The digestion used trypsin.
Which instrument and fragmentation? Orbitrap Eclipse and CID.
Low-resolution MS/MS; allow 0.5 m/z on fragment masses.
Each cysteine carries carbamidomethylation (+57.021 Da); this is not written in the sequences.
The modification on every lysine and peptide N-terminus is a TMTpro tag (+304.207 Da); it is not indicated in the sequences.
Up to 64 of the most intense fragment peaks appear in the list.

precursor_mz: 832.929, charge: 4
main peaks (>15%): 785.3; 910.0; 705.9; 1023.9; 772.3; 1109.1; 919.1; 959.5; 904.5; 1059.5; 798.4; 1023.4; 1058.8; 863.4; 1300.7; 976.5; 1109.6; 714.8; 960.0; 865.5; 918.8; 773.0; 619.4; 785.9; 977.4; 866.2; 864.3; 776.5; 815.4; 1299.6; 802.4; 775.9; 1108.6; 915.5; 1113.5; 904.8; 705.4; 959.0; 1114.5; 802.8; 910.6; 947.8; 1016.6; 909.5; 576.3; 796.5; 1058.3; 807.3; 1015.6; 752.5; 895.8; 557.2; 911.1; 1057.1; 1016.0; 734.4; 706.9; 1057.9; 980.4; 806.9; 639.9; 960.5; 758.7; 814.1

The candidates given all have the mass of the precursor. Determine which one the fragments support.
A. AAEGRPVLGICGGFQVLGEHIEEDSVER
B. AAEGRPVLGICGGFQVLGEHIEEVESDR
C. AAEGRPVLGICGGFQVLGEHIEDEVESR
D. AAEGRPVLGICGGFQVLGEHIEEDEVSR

Result: C, AAEGRPVLGICGGFQVLGEHIEDEVESR. Matches among the b and y ions: 18 for A, 18 for B, 22 for C and 19 for D.

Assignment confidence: almost certain, 99%
Marked peaks:
mz,ion
576.3,b3
619.4,y5
734.4,y6
785.3,b20+++
815.4,y22+++
863.4,y7
864.3,y7 M+1
910.0,b15++
918.8,y25+++
959.0,b16++
976.5,y8
980.4,b25+++
1015.6,b17++
1023.4,b26+++
1108.6,b19++
1113.5,y9
1299.6,y11